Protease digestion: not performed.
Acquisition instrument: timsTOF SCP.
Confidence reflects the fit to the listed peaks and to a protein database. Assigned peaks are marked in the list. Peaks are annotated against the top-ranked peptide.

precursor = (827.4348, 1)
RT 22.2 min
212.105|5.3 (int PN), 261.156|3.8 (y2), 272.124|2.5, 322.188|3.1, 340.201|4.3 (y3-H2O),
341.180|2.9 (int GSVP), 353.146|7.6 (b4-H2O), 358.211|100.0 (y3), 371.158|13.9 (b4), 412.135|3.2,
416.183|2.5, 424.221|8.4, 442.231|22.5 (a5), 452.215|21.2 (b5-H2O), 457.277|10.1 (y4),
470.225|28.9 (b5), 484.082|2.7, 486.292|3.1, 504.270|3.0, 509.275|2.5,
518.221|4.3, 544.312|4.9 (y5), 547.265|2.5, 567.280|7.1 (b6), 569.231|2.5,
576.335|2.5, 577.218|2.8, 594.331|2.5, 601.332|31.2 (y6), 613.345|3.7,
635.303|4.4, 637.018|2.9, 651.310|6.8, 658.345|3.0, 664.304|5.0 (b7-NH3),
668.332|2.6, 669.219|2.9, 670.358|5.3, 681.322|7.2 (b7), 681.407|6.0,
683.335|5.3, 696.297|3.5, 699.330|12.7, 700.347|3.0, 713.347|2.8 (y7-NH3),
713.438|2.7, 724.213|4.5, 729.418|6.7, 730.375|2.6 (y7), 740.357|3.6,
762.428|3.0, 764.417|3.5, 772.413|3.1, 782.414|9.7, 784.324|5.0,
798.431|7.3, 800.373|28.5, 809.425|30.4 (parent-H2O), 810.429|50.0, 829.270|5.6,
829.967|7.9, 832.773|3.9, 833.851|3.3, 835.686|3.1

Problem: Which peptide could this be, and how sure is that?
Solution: PEGSVPNK (99%)

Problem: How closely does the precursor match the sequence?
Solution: Against the calculated m/z of 827.4258, the error is +10.9 ppm.

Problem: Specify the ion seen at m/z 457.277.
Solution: Peak at m/z 457.277, assigned y4: the last 4 residues (VPNK), charge 1+.